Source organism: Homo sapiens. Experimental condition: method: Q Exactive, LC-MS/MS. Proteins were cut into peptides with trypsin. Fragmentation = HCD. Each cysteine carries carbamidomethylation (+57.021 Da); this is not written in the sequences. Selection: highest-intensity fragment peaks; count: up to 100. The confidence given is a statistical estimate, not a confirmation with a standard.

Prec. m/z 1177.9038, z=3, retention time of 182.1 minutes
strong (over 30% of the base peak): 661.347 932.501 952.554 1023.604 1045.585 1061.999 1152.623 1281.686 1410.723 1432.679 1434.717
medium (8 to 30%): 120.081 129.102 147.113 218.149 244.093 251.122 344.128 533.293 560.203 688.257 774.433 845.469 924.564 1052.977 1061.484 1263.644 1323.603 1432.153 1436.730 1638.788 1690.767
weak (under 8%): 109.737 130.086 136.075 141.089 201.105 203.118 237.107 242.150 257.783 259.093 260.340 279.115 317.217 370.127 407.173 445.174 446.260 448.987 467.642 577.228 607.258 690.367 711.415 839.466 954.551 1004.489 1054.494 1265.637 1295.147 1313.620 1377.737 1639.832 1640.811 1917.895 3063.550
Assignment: IAELQRQLAEEEPMDTDQGNSMLSAIQSEVAK
Probability: 99%
Calculated mass: 3530.6869 Da
Precursor error: +0.8 ppm
Protein: Ubiquitin carboxyl-terminal hydrolase isozyme L5 (UCHL5, Q9Y5K5)
Taxon: Homo sapiens
Observed mass: 3530.690 Da
Ion assignments:
1410.723	b12
932.501	y9
661.347	y6
1281.686	b11
1045.585	y10
1434.717	y14
1023.604	b9
952.554	b8
1152.623	b10
1061.484	y20(2+)
1263.644	y12
845.469	y8
344.128	internal-PMD
533.293	y5
774.433	y7
1638.788	b14
560.203	internal-PMDTD
1052.977	y20-NH3(2+)
244.093	internal-DQ
218.149	y2
147.113	y1
688.257	internal-PMDTDQ
924.564	a8
129.102	y1-H2O
839.466	b7
446.260	y4
711.415	b6
259.093	internal-EE
445.174	internal-PMDT
242.150	internal-LQ
317.217	y3
130.086	y1-NH3